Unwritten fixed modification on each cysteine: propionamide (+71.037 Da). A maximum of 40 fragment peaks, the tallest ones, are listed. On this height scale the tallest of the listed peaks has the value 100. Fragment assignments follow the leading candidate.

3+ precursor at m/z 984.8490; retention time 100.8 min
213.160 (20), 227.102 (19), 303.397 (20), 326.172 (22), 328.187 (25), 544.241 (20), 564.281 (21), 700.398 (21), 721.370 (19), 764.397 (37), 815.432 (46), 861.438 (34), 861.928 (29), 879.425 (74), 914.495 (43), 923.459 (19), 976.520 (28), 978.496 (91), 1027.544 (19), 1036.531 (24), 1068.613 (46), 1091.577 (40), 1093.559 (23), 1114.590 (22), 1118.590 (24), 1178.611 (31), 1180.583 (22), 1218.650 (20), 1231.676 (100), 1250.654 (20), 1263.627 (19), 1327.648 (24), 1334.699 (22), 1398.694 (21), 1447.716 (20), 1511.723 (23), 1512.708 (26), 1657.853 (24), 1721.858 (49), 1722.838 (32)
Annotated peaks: 213.160 internal IV, 227.102 internal PE, 326.172 internal PLD, 328.187 internal IVD, 544.241 internal PLDW(diox), 564.281 y4, 700.398 y6-CH4SO, 764.397 y6, 815.432 y7-CH4SO, 861.438 y14^2+, 879.425 y7, 914.495 y8-CH4SO, 978.496 y8, 1068.613 b10, 1091.577 y9, 1178.611 y10, 1231.676 b11, 1447.716 y12-CH4SO, 1511.723 y12, 1657.853 y14-CH4SO, 1721.858 y14
Peptide: IPTAKPELFAYPLDW(diox)SIVDSILM(ox)ER (40%) or another sequence or form (60%)

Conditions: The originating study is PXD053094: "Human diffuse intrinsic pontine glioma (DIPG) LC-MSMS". Material from Homo sapiens was analysed. The sample: material: anti-Flag immunoprecipitate from whole-cell lysate; extract: Flag affinity pull-down, SDS-PAGE gel bands. Enzyme used for proteolysis: trypsin. Recorded with HCD fragmentation (instrument: Q Exactive HF).